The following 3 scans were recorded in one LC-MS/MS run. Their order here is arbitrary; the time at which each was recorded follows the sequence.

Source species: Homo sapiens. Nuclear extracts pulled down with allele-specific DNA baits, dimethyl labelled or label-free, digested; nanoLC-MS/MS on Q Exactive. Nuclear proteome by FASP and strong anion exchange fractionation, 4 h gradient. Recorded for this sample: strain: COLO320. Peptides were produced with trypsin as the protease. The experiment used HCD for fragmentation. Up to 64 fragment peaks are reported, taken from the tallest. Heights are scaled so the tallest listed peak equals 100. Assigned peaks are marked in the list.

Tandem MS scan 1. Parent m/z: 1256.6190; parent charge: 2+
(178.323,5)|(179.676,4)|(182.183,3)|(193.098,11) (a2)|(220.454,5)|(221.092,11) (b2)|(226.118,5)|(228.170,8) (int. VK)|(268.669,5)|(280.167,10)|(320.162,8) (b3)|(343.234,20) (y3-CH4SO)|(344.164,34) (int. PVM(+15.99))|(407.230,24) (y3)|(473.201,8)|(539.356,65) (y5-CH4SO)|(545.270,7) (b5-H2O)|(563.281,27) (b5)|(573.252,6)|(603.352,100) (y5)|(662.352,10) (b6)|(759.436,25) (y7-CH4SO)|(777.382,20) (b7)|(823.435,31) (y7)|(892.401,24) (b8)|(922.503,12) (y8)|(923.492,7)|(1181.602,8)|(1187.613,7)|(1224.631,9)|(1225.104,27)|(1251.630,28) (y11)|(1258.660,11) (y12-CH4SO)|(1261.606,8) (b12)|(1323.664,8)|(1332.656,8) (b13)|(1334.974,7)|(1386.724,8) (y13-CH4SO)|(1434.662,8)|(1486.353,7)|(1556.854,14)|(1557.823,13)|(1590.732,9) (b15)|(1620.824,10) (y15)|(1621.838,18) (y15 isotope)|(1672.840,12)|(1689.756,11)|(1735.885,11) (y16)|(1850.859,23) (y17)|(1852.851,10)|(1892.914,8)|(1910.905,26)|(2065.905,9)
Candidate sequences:
#1 GYVKDVDDGLQAAEEVGYPVM(+15.99)IK (near certain, 99%)
Recorded at 103.7 min

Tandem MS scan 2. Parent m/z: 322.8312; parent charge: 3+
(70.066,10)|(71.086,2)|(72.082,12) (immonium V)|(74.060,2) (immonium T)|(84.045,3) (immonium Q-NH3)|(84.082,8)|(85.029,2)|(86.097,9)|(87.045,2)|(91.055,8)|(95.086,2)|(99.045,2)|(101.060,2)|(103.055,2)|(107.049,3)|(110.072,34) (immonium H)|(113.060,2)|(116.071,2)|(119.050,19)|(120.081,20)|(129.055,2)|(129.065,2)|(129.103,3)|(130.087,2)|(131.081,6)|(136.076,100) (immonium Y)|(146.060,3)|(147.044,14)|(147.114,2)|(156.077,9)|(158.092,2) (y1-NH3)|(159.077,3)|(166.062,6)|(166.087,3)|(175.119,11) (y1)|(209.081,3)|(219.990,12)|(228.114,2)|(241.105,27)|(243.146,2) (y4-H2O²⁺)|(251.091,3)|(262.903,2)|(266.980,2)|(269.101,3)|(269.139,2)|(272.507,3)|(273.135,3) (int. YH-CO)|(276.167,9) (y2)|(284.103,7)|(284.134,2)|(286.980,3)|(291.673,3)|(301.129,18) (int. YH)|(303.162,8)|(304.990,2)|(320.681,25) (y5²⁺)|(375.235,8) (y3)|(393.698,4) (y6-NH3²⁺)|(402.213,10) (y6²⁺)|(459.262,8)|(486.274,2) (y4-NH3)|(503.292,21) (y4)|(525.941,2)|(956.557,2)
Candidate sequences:
#1 YYHQVTR (near certain, 99%)
Recorded at 13.4 min

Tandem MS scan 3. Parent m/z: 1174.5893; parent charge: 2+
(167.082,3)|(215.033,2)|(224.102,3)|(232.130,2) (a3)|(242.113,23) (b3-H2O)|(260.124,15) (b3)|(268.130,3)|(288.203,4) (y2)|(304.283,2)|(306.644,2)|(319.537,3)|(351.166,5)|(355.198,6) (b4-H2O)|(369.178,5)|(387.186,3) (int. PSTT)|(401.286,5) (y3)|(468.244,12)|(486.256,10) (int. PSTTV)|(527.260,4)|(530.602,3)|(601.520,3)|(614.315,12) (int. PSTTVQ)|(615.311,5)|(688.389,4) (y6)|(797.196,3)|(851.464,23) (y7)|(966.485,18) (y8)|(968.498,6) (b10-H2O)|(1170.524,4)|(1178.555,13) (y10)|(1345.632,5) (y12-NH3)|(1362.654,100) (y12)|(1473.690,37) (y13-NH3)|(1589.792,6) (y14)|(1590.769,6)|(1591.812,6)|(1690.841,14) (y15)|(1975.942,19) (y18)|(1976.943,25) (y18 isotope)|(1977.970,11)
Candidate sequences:
#1 SATLPSTTVQPSPDDYGTELLR (near certain, 99%)
Recorded at 95.3 min